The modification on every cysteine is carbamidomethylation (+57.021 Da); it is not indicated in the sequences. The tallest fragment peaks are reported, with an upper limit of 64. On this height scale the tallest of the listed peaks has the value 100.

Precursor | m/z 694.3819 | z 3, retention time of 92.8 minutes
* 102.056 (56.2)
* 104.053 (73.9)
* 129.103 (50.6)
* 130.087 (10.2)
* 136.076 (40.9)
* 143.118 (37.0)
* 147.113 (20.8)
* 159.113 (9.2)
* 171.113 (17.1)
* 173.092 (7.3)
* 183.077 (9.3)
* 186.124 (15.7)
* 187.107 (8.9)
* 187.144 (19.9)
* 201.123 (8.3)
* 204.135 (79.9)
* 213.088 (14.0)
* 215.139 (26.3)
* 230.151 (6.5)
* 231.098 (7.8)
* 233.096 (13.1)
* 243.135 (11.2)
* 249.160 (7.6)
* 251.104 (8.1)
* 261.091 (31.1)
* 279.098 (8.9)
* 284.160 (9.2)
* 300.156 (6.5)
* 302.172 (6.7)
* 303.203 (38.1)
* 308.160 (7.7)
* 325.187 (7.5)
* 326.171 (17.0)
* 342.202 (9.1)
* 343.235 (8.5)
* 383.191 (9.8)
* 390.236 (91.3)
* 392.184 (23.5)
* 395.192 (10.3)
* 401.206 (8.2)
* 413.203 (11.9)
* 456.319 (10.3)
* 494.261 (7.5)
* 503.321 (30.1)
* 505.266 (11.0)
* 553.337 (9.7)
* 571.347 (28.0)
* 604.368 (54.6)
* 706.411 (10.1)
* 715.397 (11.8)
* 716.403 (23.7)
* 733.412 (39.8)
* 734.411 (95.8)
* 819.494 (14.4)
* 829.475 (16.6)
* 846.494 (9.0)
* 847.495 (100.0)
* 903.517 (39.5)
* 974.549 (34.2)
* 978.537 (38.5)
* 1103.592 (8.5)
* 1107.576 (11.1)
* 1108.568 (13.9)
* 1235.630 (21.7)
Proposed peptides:
* KTILDYLMEAGLETISVGK, 0.99
Mods: none; Elemental formula: C93H157N21O30S; Theoretical neutral mass: 2080.1126 Da; Error: +5.4 ppm; Bonds covered: 17 of 18; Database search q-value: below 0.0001; Protein: Phosphopentomutase (deoB, A0AAE6M909); Location: 218-236; Measured neutral mass: 2080.124 Da; Residues the ladder does not order: K1-T2
Annotation: [(847.495, "b7"), (734.411, "b6"), (390.236, "y4"), (204.135, "y2"), (104.053, "M immonium"), (102.056, "E immonium"), (604.368, "y6"), (129.103, "y1-H2O"), (136.076, "Y immonium"), (733.412, "y7"), (903.517, "y9"), (978.537, "b8"), (303.203, "y3"), (143.118, "internal GL-CO"), (974.549, "y10"), (261.091, "internal ME"), (503.321, "y5"), (571.347, "b5"), (215.139, "internal TI"), (716.403, "b6-H2O"), (392.184, "internal LDY"), (1235.630, "b11"), (147.113, "y1"), (187.144, "internal TI-CO"), (171.113, "internal GL"), (829.475, "b7-H2O"), (186.124, "y2-H2O"), (819.494, "a7"), (213.088, "internal ET-H2O"), (233.096, "internal ME-CO"), (715.397, "y7-H2O"), (243.135, "internal LE"), (1107.576, "b9"), (505.266, "internal ILDY"), (456.319, "b4"), (130.087, "y1-NH3"), (706.411, "a6"), (553.337, "b5-H2O"), (284.160, "internal TIS-H2O"), (342.202, "internal ILD"), (846.494, "y8"), (187.107, "y2-NH3"), (279.098, "internal DY"), (343.235, "b3"), (1103.592, "y11"), (201.123, "internal IS"), (401.206, "internal GLET"), (251.104, "internal DY-CO"), (231.098, "internal ET"), (302.172, "internal TIS"), (300.156, "internal GLE"), (230.151, "b2")]

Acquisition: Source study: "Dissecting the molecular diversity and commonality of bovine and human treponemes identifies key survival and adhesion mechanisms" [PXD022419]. Conditions of this sample: material: cell pellet. Proteolysis was carried out with trypsin. The instrument was Q Exactive.